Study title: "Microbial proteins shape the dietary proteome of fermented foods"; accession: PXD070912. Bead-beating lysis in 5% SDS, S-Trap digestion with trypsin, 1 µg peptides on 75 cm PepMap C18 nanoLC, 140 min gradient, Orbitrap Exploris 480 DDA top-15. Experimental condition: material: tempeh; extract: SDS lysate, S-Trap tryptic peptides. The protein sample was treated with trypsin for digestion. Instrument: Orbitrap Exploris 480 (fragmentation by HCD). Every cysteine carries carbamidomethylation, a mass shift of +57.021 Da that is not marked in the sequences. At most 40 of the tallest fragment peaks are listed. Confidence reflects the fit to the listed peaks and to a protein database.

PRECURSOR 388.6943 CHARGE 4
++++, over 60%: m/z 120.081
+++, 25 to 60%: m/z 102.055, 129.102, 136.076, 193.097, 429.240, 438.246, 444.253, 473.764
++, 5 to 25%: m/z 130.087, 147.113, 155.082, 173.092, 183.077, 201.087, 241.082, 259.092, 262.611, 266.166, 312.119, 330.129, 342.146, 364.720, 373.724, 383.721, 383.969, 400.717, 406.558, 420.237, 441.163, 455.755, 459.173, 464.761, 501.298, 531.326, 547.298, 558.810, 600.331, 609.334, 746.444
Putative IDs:
- EAEEFAEEDKKVK [confident]
Elemental formula: C67H106N16O26 | Calculated monoisotopic mass: 1550.7464 Da | Precursor error: +1.1 ppm | Matched intensity: 62% | Backbone bonds with an ion: 7 of 12 | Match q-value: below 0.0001
Peaks accounted for: 147.11 = y_1 +K, 746.44 = y_6, 373.72 = y_6 2+, 438.25 = y_7 2+ +E, 473.76 = y_8 2+ +A, 547.30 = y_9 2+ +F, 201.09 = b_2 +EA, 330.13 = b_3 +E, 459.17 = b_4 +E, 129.10 = y_1-H2O, 130.09 = y_1-NH3, 364.72 = y_6-H2O 2+, 429.24 = y_7-H2O 2+, 464.76 = y_8-H2O 2+, 183.08 = b_2-H2O, 312.12 = b_3-H2O, 441.16 = b_4-H2O, 102.06 = a_1, 173.09 = a_2, 241.08 = internal EE-H2O, 259.09 = internal EE, 120.08 = Imm-F